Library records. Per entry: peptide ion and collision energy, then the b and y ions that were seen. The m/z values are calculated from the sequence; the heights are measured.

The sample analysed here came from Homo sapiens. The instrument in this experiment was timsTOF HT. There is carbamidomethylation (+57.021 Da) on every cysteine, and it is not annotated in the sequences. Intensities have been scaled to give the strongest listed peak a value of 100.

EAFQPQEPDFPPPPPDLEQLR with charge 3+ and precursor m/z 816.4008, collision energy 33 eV
573.267=53 b5
581.317=86 y10^2+
629.843=100 y11^2+
809.417=22 y14^2+
830.368=38 b7
870.468=31 y7
967.521=33 y8
986.494=65 y17^2+
1042.448=22 b9
1064.573=34 y9
1189.516=83 b10

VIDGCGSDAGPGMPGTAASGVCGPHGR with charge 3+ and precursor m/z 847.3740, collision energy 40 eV
466.252=54 y4
545.239=55 b5
585.278=70 y12^2+
662.315=90 y14^2+
683.304=41 y6
804.319=21 b8
804.872=68 y17^2+
839.394=68 y8
875.356=74 b9
926.415=100 y20^2+
932.378=45 b10
969.931=93 y21^2+
997.463=62 y10
998.442=47 y22^2+
1086.452=31 b12
1164.481=45 y25^2+
1323.622=27 y14

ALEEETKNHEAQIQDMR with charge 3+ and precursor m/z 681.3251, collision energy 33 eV
306.159=100 y2
314.171=49 b3
443.214=50 b4
526.754=49 b9^2+
549.245=37 y4
564.267=66 y9^2+
572.256=42 b5
591.275=30 b10^2+
621.288=34 y10^2+
626.794=44 b11^2+
662.329=44 y5
673.304=16 b6
685.336=100 y11^2+
690.823=31 b12^2+
735.860=43 y12^2+
747.365=26 b13^2+
790.388=29 y6
800.381=75 y13^2+
801.399=86 b7
861.425=22 y7
864.902=24 y14^2+
868.908=41 b15^2+
929.423=77 y15^2+
985.965=41 y16^2+
990.467=33 y8
1052.501=44 b9
1127.526=33 y9
1241.569=18 y10
1252.580=23 b11

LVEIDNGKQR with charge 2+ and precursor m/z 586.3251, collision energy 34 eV
213.160=89 b2
342.202=46 b3
431.272=97 y3
488.294=83 y4
602.337=66 y5
717.364=32 y6
830.448=100 y7
959.490=61 y8
1058.559=28 y9

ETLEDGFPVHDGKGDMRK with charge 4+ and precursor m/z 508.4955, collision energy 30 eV
344.182=37 b3
434.254=56 y3
522.256=100 y9^2+
571.790=63 y10^2+
606.303=33 y5
620.317=70 y11^2+
693.851=67 y12^2+
722.362=39 y13^2+
779.875=92 y14^2+
791.419=39 y7
844.396=48 y15^2+
906.446=56 y8
1043.505=74 y9
1142.573=44 y10

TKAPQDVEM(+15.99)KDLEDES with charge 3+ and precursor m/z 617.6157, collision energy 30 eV
301.187=88 b3
321.166=94 b6^2+
479.162=63 y4
641.325=100 b6
740.394=93 b7
751.364=59 b13^2+
775.830=88 y13^2+
808.877=38 b14^2+
875.396=91 y15^2+
1111.446=32 y9

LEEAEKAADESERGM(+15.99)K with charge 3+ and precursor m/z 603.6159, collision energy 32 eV
243.134=18 b2
254.139=35 y4^2+
443.214=17 b4
479.230=31 b9^2+
507.271=18 y4
555.248=100 y10^2+
572.256=18 b5
619.296=40 y11^2+
719.336=21 y13^2+
723.345=17 y6
771.388=31 b7
783.857=57 y14^2+
831.867=10 b15^2+
848.378=39 y15^2+

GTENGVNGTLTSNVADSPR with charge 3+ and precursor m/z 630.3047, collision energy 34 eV
359.204=93 y3
402.162=100 b4
459.183=30 b5
474.231=26 y4
545.268=28 y5
644.336=30 y6
672.295=43 b7
758.379=23 y7
845.411=47 y8
943.448=16 b10
946.459=30 y9

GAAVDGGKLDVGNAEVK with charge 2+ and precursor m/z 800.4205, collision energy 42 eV
246.181=25 y2
299.171=73 b4
414.198=25 b5
471.220=34 b6
528.241=27 b7
560.304=24 y5
617.325=100 y6
656.336=31 b8
716.394=41 y7
769.420=17 b9
831.421=17 y8
884.447=25 b10
944.505=60 y9
983.516=16 b11
1072.600=17 y10
1154.580=24 b13
1186.643=25 y12
1301.670=23 y13
1400.738=18 y14
1453.728=14 b16

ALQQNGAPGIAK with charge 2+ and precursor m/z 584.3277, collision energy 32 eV
388.255=17 y4
485.308=61 y5
555.289=27 b5
556.345=27 y6
613.367=37 y7
727.410=17 y8
855.468=73 y9
950.505=100 b10
983.527=22 y10
1021.543=22 b11